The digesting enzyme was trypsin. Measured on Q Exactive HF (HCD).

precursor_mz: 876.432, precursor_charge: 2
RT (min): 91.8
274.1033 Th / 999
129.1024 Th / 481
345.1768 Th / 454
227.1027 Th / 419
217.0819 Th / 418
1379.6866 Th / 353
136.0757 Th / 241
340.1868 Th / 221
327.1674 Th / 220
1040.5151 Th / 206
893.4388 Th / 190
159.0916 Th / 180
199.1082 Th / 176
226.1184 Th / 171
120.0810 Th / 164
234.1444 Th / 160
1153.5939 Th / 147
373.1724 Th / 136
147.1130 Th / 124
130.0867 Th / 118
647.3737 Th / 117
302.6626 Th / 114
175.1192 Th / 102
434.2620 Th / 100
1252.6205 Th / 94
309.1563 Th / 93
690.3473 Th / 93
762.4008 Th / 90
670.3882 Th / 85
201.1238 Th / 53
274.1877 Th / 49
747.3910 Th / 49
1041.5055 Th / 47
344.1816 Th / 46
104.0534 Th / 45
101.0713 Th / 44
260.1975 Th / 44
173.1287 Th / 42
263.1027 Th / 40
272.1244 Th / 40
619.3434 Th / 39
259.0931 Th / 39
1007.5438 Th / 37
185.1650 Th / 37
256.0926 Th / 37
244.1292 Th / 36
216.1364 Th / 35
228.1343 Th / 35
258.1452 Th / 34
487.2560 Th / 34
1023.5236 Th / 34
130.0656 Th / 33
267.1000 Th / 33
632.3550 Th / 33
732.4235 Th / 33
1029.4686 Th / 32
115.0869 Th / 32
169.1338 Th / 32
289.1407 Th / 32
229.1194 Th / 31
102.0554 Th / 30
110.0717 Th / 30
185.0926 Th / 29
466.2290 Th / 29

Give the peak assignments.
147.1130: y1+ +K | 234.1444: y2+ +S | 434.2620: y4+ +TV | 647.3737: y6+ +NV | 762.4008: y7+ +D | 893.4388: y8+ +M | 1040.5151: y9+ +F | 1153.5939: y10+ +L | 1379.6866: y12+ +PE | 690.3473: y12++ | 217.0819: b2+ +TD | 274.1033: b3+ +G | 373.1724: b4+ +V | 129.1024: y1-H2O+ | 130.0867: y1-NH3+ | 216.1364: y2-H2O+ | 256.0926: b3-H2O+ | 345.1768: a4+ | 173.1287: int VT-CO | 199.1082: int PE-CO | 201.1238: int VT | 227.1027: int PE | 272.1244: int DGV | 340.1868: int PEL | 487.2560: int PELF | 102.0554: E immonium | 104.0534: M immonium | 120.0810: F immonium

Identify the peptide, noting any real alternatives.
TDGVPELFMDNVTVSK [secure]